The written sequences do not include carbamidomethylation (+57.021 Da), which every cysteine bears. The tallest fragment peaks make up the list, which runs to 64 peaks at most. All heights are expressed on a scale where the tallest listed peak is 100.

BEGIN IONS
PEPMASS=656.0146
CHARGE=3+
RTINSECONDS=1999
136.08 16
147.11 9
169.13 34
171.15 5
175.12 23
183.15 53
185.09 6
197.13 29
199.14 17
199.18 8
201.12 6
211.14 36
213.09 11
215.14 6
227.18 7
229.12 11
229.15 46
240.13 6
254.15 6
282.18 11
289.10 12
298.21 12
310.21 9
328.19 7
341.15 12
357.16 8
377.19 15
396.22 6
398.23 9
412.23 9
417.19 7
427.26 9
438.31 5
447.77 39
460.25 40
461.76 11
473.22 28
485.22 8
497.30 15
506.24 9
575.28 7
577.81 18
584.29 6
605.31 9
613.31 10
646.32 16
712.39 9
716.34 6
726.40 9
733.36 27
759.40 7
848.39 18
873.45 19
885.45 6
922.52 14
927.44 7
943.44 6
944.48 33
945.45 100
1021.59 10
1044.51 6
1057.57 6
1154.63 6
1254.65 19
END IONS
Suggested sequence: VPVCQKPLVPDQVEW[Oxidation]R (confidence 90%)
Modified residues: oxidation on W15; Chemical formula: C88H140N24O25S; Monoisotopic mass: 1965.0142 Da; Matched intensity: 45%; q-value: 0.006; Neutral mass: 1965.022 Da; Residues the ladder does not order: V1-P2, V3-Q5, P7-L8
Fragment ions: 175.12 is y1, 377.19 is y2, 506.24 is y3, 605.31 is y4, 733.36 is y5, 848.39 is y6, 945.45 is y7, 473.22 is y7++, 1044.51 is y8, 1254.65 is y10, 885.45 is y14++, 197.13 is b2, 584.29 is b5, 712.39 is b6, 922.52 is b8, 461.76 is b8++, 1021.59 is b9, 716.34 is y5-NH3, 927.44 is y7-H2O, 169.13 is a2, 310.21 is int. PLV, 341.15 is int. PDQ, 357.16 is int. PVC, 417.19 is int. CQK, 438.31 is int. KPLV, 485.22 is int. PVCQ, 613.31 is int. PVCQK

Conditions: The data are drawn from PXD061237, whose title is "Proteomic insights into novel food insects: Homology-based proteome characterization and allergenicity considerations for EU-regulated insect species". Sample conditions: material: dried whole insect powder. Proteolysis was carried out with trypsin. Acquired on Q Exactive HF.